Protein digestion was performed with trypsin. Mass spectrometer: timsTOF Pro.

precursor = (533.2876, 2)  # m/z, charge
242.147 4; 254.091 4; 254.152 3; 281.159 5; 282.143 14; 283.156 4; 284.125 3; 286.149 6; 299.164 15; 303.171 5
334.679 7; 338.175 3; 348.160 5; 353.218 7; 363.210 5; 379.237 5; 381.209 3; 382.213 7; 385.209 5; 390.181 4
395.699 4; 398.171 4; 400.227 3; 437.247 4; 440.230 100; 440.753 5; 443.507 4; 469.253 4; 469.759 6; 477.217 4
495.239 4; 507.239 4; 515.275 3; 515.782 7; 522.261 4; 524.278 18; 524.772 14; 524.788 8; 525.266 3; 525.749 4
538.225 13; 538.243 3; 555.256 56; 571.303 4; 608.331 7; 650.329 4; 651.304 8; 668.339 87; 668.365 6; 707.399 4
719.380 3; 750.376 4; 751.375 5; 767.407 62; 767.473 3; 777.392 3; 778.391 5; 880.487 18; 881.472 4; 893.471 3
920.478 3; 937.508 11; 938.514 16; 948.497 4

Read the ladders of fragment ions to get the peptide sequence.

The precursor's neutral mass is 1064.561 Da, given m/z 533.2876 and charge 2+.

y-ion ladder, read starting at the C-terminus, from H2O plus a proton (19.018):
y? 303.171: +284.153 = possibly Q + R
y? 440.230: +137.059 = H
y? 555.256: +115.026 = D
y? 668.339: +113.083 = L/I
y? 767.407: +99.068 = V
y? 880.487: +113.080 = L/I
y? 937.508: +57.021 = G
Difference between MH+ and the last y ion: 128.06 = Q

These singly charged ions give only part of the sequence: QGLVLDH(284.153 Da). Each L may be isoleucine.

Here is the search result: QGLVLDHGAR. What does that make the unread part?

284.153 Da is GAR, whose residues add up to 284.160.
The peptide's calculated mass is 1064.573 Da.

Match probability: 0.99
Matched peaks: 281.159 = b_3-18; 282.143 = b_3-17; 286.149 = y_3-17; 299.164 = b_3; 303.171 = y_3; 334.679 = y_6^2+; 381.209 = b_4-17; 440.230 = y_4; 440.753 = y_8^2+; 469.253 = y_9^2+; 524.278 = parent-18^2+; 524.772 = parent-17^2+; 538.225 = y_5-17; 555.256 = y_5; 608.331 = b_6-18; 650.329 = y_6-18; 651.304 = y_6-17; 668.339 = y_6; 750.376 = y_7-17; 767.407 = y_7; 880.487 = y_8; 920.478 = y_9-17; 937.508 = y_9